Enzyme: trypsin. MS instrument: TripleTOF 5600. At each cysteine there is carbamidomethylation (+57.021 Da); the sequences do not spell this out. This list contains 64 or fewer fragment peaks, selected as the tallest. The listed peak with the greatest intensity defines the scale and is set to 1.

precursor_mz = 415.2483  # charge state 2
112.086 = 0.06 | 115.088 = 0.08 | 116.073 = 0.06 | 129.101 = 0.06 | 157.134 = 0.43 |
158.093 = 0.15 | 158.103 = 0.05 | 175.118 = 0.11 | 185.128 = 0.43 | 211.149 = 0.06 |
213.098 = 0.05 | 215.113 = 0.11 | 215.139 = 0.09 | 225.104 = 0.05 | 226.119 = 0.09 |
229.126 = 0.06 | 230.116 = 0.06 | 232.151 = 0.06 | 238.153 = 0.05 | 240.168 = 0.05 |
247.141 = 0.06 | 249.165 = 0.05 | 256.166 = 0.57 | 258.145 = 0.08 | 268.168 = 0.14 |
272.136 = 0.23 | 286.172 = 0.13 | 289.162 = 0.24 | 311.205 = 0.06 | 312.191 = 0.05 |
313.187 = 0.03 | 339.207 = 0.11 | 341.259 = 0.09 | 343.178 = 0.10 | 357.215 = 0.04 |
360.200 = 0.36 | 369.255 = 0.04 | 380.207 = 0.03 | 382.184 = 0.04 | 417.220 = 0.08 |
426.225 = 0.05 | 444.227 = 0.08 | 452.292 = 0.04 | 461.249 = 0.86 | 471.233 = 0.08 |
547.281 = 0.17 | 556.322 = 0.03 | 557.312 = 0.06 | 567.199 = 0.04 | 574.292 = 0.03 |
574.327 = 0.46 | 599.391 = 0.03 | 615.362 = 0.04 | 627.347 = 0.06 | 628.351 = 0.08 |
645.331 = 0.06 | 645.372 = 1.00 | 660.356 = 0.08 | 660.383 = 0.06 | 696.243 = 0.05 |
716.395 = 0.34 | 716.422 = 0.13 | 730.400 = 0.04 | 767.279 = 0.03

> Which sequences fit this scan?
LAALTAGGR, 99%

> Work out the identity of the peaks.
112.086 [Imm-R-NH3], 157.134 [a2], 158.093 [y1-NH3], 175.118 [y1], 185.128 [b2], 215.113 [y2-NH3], 215.139 [LT internal], 230.116 [TAG internal], 238.153 [b3-H2O], 256.166 [b3], 272.136 [y3-NH3], 289.162 [y3], 343.178 [y4-NH3], 357.215 [AALT internal], 360.200 [y4], 369.255 [b4], 444.227 [y5-NH3], 452.292 [b5-H2O], 461.249 [y5], 556.322 [y6-H2O], 557.312 [y6-NH3], 574.327 [y6], 627.347 [y7-H2O], 628.351 [y7-NH3], 645.372 [y7], 716.395 [y8]

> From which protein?
Carnitine O-palmitoyltransferase 1, muscle isoform (Cpt1b, Q924X2), residues 381 to 389.

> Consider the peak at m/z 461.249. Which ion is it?
m/z 461.249 corresponds to y5, i.e. the last 5 residues (TAGGR), charge 1+.

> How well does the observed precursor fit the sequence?
The m/z should be 415.2482 in theory, so the error is +0.4 ppm.

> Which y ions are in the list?
y1, y3, y4, y5, y6, y7 and y8.